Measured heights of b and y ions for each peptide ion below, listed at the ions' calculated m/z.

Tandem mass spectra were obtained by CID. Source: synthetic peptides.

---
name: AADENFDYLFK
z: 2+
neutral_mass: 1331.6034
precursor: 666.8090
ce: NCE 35
data:
  258.108: 159  # b3
  294.181: 438  # y2
  343.181: 2  # y5(2+)
  387.151: 189  # b4
  407.265: 351  # y3
  416.716: 7  # y6(2+)
  473.737: 9  # y7(2+)
  501.194: 217  # b5
  570.329: 444  # y4
  595.772: 807  # y9(2+)
  631.290: 493  # y10(2+)
  648.262: 232  # b6
  685.356: 928  # y5
  763.289: 200  # b7
  832.424: 903  # y6
  926.353: 174  # b8
  946.467: 999  # y7
  1039.437: 330  # b9
  1075.510: 349  # y8
  1186.505: 274  # b10
  1190.536: 573  # y9
  1261.573: 12  # y10

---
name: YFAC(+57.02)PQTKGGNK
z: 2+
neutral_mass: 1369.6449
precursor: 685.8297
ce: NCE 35
data:
  261.156: 11  # y2
  311.139: 254  # b2
  318.177: 9  # y3
  375.199: 86  # y4
  382.176: 166  # b3
  415.230: 89  # y8(2+)
  495.245: 157  # y9(2+)
  503.294: 40  # y5
  527.245: 2  # b9(2+)
  530.764: 358  # y10(2+)
  542.207: 96  # b4
  555.755: 3  # b10(2+)
  604.298: 240  # y11(2+)
  604.341: 240  # y6
  612.777: 13  # b11(2+)
  639.260: 8  # b5
  732.400: 20  # y7
  767.318: 20  # b6
  829.453: 999  # y8
  868.366: 20  # b7
  989.483: 207  # y9
  996.461: 36  # b8
  1053.482: 14  # b9
  1060.520: 296  # y10
  1110.504: 22  # b10
  1207.589: 8  # y11
  1224.547: 42  # b11

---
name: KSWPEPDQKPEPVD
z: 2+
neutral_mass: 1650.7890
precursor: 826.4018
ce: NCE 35
data:
  233.113: 7  # y2
  330.166: 387  # y3
  402.214: 188  # b3
  459.209: 10  # y4
  464.225: 4  # y8(2+)
  499.266: 20  # b4
  512.751: 78  # y9(2+)
  556.261: 355  # y5
  577.272: 8  # y10(2+)
  597.301: 26  # b10(2+)
  625.799: 330  # y11(2+)
  628.309: 358  # b5
  661.822: 49  # b11(2+)
  684.356: 143  # y6
  710.349: 61  # b12(2+)
  718.838: 669  # y12(2+)
  725.362: 21  # b6
  759.883: 572  # b13(2+)
  762.354: 198  # y13(2+)
  812.415: 342  # y7
  840.389: 999  # b7
  927.442: 36  # y8
  968.447: 133  # b8
  1024.495: 853  # y9
  1096.542: 570  # b9
  1153.537: 47  # y10
  1193.595: 20  # b10
  1250.590: 975  # y11
  1322.638: 475  # b11
  1419.690: 4  # b12
  1436.669: 64  # y12
  1523.701: 108  # y13

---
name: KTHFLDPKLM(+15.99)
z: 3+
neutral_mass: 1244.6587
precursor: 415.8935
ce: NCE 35
data:
  166.053: 17  # y1
  184.108: 2  # b3(2+)
  230.150: 8  # b2
  252.646: 152  # y4(2+)
  257.642: 25  # b4(2+)
  279.137: 36  # y2
  310.160: 47  # y5(2+)
  314.184: 307  # b5(2+)
  366.702: 54  # y6(2+)
  367.209: 92  # b3
  371.698: 782  # b6(2+)
  407.232: 47  # y3
  420.224: 145  # b7(2+)
  440.236: 61  # y7(2+)
  484.272: 42  # b8(2+)
  504.285: 999  # y4
  508.765: 21  # y8(2+)
  514.277: 57  # b4
  540.814: 89  # b9(2+)
  559.289: 549  # y9(2+)
  619.312: 282  # y5
  627.361: 11  # b5
  732.396: 44  # y6
  742.388: 32  # b6
  839.441: 17  # b7
  879.464: 9  # y7
  967.536: 39  # b8